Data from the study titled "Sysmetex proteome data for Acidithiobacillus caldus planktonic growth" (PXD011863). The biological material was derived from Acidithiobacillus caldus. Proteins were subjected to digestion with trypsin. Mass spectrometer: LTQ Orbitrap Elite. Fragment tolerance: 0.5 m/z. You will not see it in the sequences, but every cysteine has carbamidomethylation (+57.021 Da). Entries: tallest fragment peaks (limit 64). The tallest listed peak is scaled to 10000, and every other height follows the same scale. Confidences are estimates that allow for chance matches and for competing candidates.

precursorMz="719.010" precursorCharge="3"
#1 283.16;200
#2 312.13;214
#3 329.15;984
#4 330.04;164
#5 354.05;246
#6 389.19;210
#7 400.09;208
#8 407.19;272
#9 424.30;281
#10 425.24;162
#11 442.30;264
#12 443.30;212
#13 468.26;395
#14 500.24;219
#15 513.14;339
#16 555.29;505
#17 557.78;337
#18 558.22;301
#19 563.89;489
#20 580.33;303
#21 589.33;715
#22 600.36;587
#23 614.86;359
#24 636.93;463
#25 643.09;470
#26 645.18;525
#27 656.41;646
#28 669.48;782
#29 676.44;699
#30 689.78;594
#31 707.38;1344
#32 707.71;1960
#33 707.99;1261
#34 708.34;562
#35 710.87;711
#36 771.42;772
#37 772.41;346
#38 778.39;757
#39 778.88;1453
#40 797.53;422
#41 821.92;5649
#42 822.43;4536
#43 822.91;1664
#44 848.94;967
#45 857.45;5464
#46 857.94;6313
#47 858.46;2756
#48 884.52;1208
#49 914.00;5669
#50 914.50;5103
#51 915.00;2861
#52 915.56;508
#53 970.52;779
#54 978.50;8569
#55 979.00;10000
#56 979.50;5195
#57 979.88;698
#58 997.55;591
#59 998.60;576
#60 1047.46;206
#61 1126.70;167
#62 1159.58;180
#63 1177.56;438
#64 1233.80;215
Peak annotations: 557.78 y9 2+, 778.39 y13 2+, 821.92 y14 2+ +S, 857.45 y15 2+ +A, 914.00 y16 2+ +I, 978.50 y17 2+ +E, 329.15 b3 +AQE, 442.30 b4 +I, 513.14 b5 +A, 600.36 b6 +S, 312.13 b3-NH3, 424.30 b4-H2O
Peptide: AQEIASQNAQFMMNHAHVK 0.90
Mods: none
Molecular formula: C91H143N29O28S2
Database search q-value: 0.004
Protein: Peptidoglycan-associated lipoprotein (pal, A0A1E7YUL5)
Location: 97-115